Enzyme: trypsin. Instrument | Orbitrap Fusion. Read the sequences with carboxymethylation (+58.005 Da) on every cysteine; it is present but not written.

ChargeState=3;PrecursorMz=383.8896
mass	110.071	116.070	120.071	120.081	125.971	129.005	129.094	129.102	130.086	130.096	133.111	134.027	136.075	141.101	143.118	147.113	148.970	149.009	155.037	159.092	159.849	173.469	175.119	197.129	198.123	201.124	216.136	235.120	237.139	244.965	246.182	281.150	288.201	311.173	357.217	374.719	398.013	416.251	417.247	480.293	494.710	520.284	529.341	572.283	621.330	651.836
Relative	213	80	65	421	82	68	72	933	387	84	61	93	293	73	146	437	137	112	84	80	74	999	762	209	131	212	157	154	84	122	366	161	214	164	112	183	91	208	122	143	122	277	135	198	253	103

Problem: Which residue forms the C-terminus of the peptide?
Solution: Lysine (K).

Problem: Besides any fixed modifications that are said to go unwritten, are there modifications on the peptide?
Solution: No modification to report.

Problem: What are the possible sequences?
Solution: SKVTLTCLVK (confidence 0.99)

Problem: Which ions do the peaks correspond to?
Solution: 129.102 (y1-H2O), 130.086 (y1-NH3), 147.113 (y1), 198.123 (b2-H2O), 216.136 (b2), 246.182 (y2), 311.173 (y5 2+), 416.251 (b4), 520.284 (y4), 529.341 (b5), 621.330 (y5)

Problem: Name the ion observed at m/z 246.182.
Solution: That peak, m/z 246.182, is y2: the last 2 residues (VK), charge 1+.

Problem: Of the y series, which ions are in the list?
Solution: y1, y2, y4 and y5.

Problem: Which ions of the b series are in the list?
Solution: b2, b4 and b5.

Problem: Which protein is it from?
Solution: Ig-like domain-containing protein (A0A4X1U2L7), residues 247 to 256; it is shared, with other genes numbering 2.